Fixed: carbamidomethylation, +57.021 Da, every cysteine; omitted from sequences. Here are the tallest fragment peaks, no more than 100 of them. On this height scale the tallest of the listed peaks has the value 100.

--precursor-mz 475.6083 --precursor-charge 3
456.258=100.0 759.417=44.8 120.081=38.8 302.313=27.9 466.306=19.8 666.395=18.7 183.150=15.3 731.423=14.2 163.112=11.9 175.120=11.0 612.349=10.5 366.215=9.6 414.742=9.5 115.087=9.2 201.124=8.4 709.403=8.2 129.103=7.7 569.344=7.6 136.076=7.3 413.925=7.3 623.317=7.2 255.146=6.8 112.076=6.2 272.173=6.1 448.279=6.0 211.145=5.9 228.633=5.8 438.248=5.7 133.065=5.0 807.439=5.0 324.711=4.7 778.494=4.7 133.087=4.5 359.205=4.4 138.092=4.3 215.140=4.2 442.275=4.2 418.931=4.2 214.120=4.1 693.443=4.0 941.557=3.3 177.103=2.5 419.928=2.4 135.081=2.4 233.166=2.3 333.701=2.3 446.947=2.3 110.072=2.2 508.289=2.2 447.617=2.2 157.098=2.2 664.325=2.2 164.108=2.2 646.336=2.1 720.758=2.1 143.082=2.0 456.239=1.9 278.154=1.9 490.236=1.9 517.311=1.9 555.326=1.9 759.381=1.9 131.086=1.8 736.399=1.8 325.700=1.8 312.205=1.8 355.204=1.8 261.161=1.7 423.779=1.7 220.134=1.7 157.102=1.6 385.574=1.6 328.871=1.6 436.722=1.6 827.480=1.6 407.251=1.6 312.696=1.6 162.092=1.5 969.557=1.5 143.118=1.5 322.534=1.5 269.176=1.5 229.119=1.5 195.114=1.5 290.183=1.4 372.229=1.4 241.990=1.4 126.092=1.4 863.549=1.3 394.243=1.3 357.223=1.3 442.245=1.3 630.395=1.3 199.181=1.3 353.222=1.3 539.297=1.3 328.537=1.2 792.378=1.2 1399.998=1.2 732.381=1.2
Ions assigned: 175.120 is y1 +R | 272.173 is y2 +P | 359.205 is y3 +S | 456.258 is y4 +P | 228.633 is y4^2 | 569.344 is y5 +L | 666.395 is y6 +P | 333.701 is y6^2 | 442.245 is b4 | 555.326 is b5 +L | 612.349 is b6 +G | 759.417 is b7 +F | 969.557 is b9 +PL | 255.146 is y2-17 | 438.248 is y4-18 | 731.423 is a7 | 941.557 is a9 | 183.150 is internal-PL-28 | 211.145 is internal-PL | 120.081 is immonium F
ID: GDRLLGFPLPSPR, 0.99
Elemental formula: C65H105N19O17; Calculated mass: 1423.7936 Da; Precursor error: +6.6 ppm; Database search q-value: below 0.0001; Protein match: Oocyte-expressed protein homolog (OOEP, A0JNQ6); Position in protein: 12-24; Organism: Bos taurus

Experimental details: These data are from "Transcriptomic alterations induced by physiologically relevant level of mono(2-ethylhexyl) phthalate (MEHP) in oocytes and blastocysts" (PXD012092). The sample was prepared from Bos taurus. The study tests whether a physiologically relevant residual level of MEHP (20 nM) during in vitro maturation of bovine oocytes alters the oocytes and the blastocysts derived from them. The oocytes were matured with or without MEHP for 22 h, and a feasibility proteomic comparison was made on pools of 200 mature oocytes per group (control and MEHP). Recorded for this sample: material: in vitro matured oocytes (pool of 200). Digestion of the proteins employed trypsin. MS/MS acquired on Q Exactive.